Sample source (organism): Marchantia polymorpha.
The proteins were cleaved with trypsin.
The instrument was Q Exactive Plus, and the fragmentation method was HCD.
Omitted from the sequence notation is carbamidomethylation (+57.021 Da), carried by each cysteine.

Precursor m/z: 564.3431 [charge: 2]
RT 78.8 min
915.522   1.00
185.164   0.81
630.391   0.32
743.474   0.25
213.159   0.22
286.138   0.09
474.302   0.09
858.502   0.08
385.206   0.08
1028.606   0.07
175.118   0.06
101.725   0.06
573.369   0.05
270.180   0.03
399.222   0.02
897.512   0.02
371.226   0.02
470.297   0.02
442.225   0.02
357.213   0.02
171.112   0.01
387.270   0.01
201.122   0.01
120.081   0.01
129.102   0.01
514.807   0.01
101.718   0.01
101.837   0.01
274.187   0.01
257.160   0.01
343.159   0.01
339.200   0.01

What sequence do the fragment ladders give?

With m/z 564.3431 and charge 2+, the precursor has a neutral mass of 1126.672 Da.

y ions, from the C-terminus, starting at water plus a proton (19.018):
y1 175.118: +156.100 = R
y2 274.187: +99.069 = V
y3 387.270: +113.083 = L/I
y4 474.302: +87.032 = S
y5 573.369: +99.067 = V
y6 630.391: +57.022 = G
y7 743.474: +113.083 = L/I
y8 858.502: +115.028 = D
y9 915.522: +57.020 = G
y10 1028.606: +113.084 = L/I
Remainder from the last y ion to MH+: 99.07 = V

b series, N-terminal residue first, counted from a proton (1.007):
b2 213.159: +212.152 = maybe L/I + V; order not shown
b3 270.180: +57.021 = G
b4 385.206: +115.026 = D

Assigned peptide VIGDLGVSLVR, theoretical mass 1126.671 Da. Note that the steps do not separate L from I.

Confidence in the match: 99%
Peak assignments: {"171.112": "int(IG)", "175.118": "y1+", "185.164": "a2+", "201.122": "int(SL)", "213.159": "b2+", "257.160": "y2-NH3+", "270.180": "b3+", "274.187": "y2+", "286.138": "int(IGD)", "343.159": "int(GDLG)", "357.213": "a4+", "385.206": "b4+", "387.270": "y3+", "399.222": "int(IGDL)", "474.302": "y4+", "514.807": "y10++", "573.369": "y5+", "630.391": "y6+", "743.474": "y7+", "858.502": "y8+", "897.512": "y9-H2O+", "915.522": "y9+", "1028.606": "y10+"}